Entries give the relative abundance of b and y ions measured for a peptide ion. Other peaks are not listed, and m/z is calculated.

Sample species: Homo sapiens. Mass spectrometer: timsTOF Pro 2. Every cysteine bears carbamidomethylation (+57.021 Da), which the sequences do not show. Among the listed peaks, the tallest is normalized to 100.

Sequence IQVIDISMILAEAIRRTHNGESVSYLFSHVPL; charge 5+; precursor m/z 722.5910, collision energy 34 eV
229.155,98 y2
242.150,100 b2
341.218,47 b3
552.314,88 y5
569.329,92 b5
699.382,71 y6
812.466,71 y7
962.556,94 b17^2
1181.139,65 b21^2
1197.691,41 b11

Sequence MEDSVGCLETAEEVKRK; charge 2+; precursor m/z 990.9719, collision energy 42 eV
376.117,87 b3
1089.590,100 y9
1202.674,23 y10
1322.524,45 b12
1419.726,68 y12

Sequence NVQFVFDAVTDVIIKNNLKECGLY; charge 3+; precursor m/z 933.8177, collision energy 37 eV
342.177,62 b3
489.246,67 b4
588.314,100 b5
641.260,43 y5
735.382,55 b6
902.486,45 b16^2
975.522,59 y17^2
1033.035,59 y18^2
1106.570,66 y19^2
1156.104,32 y20^2
1229.638,75 y21^2
1236.589,7 b11
1253.144,71 b22^2
1293.667,69 y22^2
1309.686,35 b23^2

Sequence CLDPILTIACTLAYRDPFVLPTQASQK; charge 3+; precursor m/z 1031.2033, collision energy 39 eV
274.122,64 b2
389.149,94 b3
486.202,69 b4
561.299,54 y5
599.286,56 b5
712.370,81 b6
759.400,67 y7
813.417,100 b7
825.436,62 y14^2
872.484,79 y8
926.502,19 b8
971.552,48 y9
1048.036,59 y18^2
1083.554,44 y19^2
1110.563,75 b19^2
1140.096,53 y20^2
1190.620,75 y21^2
1215.632,53 b21^2
1215.673,31 y11
1247.162,15 y22^2
1330.700,35 y12
1352.231,71 y24^2

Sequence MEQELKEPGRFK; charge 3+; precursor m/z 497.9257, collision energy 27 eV
261.090,60 b2
380.189,33 b6^2
444.710,38 b7^2
450.282,31 y3
487.793,43 y8^2
507.304,37 y4
518.192,18 b4
552.314,38 y9^2
604.357,100 y5
616.343,69 y10^2
631.276,50 b5
680.865,44 y11^2
733.399,32 y6
759.371,30 b6
861.494,40 y7
888.413,24 b7
974.578,33 y8
1103.621,35 y9

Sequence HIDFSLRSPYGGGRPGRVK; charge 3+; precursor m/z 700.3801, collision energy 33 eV
366.177,44 b3
556.357,93 y5
772.392,86 b14^2
867.482,92 y16^2
924.995,71 y17^2
981.537,100 y18^2

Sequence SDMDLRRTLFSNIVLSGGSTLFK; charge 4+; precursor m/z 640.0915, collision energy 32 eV
294.181,23 y2
407.265,23 y3
595.345,26 y5
618.314,21 b10^2
618.353,21 y12^2
652.366,21 y6
661.830,13 b11^2
661.869,14 y13^2
709.388,19 y7
718.851,57 b12^2
775.393,38 b13^2
796.420,68 y8
824.927,100 b14^2
881.469,10 b15^2
909.504,30 y9
924.985,23 b16^2
1008.572,11 y10